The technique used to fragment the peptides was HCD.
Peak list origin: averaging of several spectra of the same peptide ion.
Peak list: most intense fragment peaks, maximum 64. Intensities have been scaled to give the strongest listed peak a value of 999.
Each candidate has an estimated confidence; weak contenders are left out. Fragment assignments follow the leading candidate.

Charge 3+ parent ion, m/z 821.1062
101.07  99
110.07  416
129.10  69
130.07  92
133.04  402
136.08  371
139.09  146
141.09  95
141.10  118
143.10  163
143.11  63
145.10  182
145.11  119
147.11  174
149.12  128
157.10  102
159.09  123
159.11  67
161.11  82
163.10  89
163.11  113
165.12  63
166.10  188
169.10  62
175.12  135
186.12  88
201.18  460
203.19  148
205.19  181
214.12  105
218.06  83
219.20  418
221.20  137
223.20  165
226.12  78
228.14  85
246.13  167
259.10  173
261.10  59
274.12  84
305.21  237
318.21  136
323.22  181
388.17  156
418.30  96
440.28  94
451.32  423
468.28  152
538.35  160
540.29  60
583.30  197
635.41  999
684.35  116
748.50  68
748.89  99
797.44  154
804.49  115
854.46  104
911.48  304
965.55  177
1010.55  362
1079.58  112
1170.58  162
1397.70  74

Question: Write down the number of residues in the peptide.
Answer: The peptide has 17 residues.

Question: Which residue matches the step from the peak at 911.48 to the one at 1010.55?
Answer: A difference of 99.07 is observed; it matches valine (V), residue mass 99.07.

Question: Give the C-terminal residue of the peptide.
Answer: Lysine, K.

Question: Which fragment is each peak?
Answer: 133.04 C(cam) immonium; 136.08 Y immonium; 214.12 GGV internal; 228.14 LGG internal; 305.21 cleaved tag; 318.21 y3²⁺; 388.17 C(cam)LN internal; 440.28 a1; 451.32 y1; 468.28 b1; 538.35 y2; 583.30 b2; 635.41 y3; 684.35 b3; 748.50 y4; 797.44 b4; 854.46 b5; 911.48 b6; 965.55 y6; 1010.55 b7; 1170.58 b8; 1397.70 b10

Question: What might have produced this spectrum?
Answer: {"(itraq8)-YN(deam)TLGGVC(cam)LNVGC(cam)IPSK(itraq8)": 0.99}

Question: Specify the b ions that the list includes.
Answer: b1, b2, b3, b4, b5, b6, b7, b8 and b10.

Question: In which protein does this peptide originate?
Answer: Dihydrolipoyl dehydrogenase (lpdA, P0A9P0), residues 38 to 54.

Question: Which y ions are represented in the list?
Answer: y1, y2, y3, y4 and y6.